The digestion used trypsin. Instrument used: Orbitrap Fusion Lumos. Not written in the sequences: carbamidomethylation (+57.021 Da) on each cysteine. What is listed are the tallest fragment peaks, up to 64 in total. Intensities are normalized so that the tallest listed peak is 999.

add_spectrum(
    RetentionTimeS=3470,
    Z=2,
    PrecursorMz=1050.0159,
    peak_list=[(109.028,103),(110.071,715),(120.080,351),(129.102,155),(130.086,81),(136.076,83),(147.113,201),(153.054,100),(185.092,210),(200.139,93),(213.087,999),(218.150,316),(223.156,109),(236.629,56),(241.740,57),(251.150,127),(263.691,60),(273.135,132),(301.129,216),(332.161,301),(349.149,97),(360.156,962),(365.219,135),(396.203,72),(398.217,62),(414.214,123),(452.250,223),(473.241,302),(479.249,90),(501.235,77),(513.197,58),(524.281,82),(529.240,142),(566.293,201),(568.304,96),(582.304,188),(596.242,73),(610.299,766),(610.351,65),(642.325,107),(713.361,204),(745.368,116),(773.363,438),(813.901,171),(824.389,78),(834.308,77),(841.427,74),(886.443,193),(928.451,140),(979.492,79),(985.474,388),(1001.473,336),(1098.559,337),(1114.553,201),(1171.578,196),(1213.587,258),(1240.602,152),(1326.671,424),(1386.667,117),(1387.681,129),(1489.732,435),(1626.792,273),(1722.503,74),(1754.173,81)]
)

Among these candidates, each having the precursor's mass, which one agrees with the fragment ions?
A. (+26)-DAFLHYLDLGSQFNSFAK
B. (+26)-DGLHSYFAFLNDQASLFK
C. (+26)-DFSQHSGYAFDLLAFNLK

Candidate A, (+26)-DAFLHYLDLGSQFNSFAK. Matched b and y ions by option: 28 for A, 2 for B and 2 for C.

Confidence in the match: very likely
Marked peaks: H immonium 110.071; F immonium 120.080; y1-H2O 129.102; y1-NH3 130.086; Y immonium 136.076; y1 147.113; a2 185.092; y2-H2O 200.139; b2 213.087; y2 218.150; int. LH-CO 223.156; int. LH 251.150; int. HY-CO 273.135; int. HY 301.129; a3 332.161; int. FNS 349.149; b3 360.156; y3 365.219; int. FLH 398.217; int. LHY 414.214; y4 452.250; b4 473.241; int. HYLD 529.240; y5 566.293; a5 582.304; b5 610.299; y6 713.361; y13(2+) 745.368; b6 773.363; y14(2+) 813.901; b14(2+) 824.389; y7 841.427; b7 886.443; y8 928.451; y17(2+) 979.492; y9 985.474; b8 1001.473; y10 1098.559; b9 1114.553; b10 1171.578; y11 1213.587; b11-H2O 1240.602; y12 1326.671; b12 1386.667; b12+i 1387.681; y13 1489.732; y14 1626.792